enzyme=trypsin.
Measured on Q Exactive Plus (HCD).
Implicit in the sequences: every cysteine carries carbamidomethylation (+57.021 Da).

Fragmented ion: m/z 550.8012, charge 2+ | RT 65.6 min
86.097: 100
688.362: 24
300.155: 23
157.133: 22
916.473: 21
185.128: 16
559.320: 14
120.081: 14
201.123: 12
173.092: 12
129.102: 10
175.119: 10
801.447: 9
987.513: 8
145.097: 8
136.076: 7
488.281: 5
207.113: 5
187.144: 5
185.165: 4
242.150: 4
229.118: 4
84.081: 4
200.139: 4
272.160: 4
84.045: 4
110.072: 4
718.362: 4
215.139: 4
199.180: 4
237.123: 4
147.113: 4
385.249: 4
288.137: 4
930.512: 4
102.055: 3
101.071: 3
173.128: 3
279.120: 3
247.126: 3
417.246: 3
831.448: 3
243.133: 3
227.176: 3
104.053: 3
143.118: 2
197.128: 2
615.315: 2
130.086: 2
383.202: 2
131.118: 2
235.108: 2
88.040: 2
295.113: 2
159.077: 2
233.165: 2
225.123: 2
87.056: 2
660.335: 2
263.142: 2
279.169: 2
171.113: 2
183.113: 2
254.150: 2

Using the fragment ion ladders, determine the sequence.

Charge 2+ and m/z 550.8012 put the neutral mass of the precursor at 1099.588 Da.

y-ion ladder, read starting at the C-terminus, from H2O plus a proton (19.018):
y1 175.119: +156.101 = R
y3 417.246: +242.127 = a gap (could be E + L/I, or K + N, in either order)
y4 488.281: +71.035 = A
y5 559.320: +71.039 = A
y6 688.362: +129.042 = E
y7 801.447: +113.085 = L/I
y8 916.473: +115.026 = D
y9 987.513: +71.040 = A
MH+ minus the last y ion: 113.08 = L/I

Start at 1.007 (a proton) and follow the b series from the N-terminus:
b2 185.128: +184.121 = a gap (could be A + L/I, in either order)
b3 300.155: +115.027 = D

That gives LADLEAA[242.127]R; these steps do not settle the rest. L is written for L/I.

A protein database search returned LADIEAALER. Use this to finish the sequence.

242.127 = LE (calculated 242.127)
Whole peptide: calculated 1099.587 Da, measured 1099.588.

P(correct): 99%
Fragment assignments: Imm-L/I 86.097, y6 688.362, b3 300.155, a2 157.133, y8 916.473, b2 185.128, y5 559.320, internal-DI-28 201.123, y1 175.119, y7 801.447, y9 987.513, y4 488.281, internal-DI 229.118, a3 272.160, Imm-E-18 84.045, internal-IE-28 215.139, Imm-E 102.055, y3 417.246, internal-IE 243.133, Imm-D 88.040, internal-IE-18 225.123